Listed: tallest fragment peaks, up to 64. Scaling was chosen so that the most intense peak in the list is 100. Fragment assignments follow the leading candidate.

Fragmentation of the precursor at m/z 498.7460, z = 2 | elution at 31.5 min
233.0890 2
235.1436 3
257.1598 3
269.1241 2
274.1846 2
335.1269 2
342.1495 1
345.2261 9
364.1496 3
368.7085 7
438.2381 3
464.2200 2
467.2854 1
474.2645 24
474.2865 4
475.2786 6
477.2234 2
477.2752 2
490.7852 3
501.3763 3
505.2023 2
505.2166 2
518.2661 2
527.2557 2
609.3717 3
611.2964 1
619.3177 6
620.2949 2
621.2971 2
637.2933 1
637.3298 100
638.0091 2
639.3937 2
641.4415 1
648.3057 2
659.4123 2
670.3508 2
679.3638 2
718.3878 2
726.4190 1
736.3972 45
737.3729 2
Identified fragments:
257.1598 → y2-NH3
274.1846 → y2
342.1495 → b3-H2O
345.2261 → y3
364.1496 → internal YEA
368.7085 → y6++
474.2645 → y4
505.2166 → b4-H2O
619.3177 → y5-H2O
620.2949 → y5-NH3
637.3298 → y5
718.3878 → y6-H2O
736.3972 → y6
Hits:
1) EMVYEAVR, probability 99%
Modified residues: none | Molecular formula: C43H69N11O14S | Error: +2.8 ppm | Explained intensity: 76% | Bond coverage: 5 of 7 | Taxon: Flavobacterium johnsoniae

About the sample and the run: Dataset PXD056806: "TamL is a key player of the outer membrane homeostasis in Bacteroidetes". The sample was obtained from Flavobacterium johnsoniae. The sample: medium: CYE medium. The proteins were cleaved with trypsin. The data come from timsTOF Pro.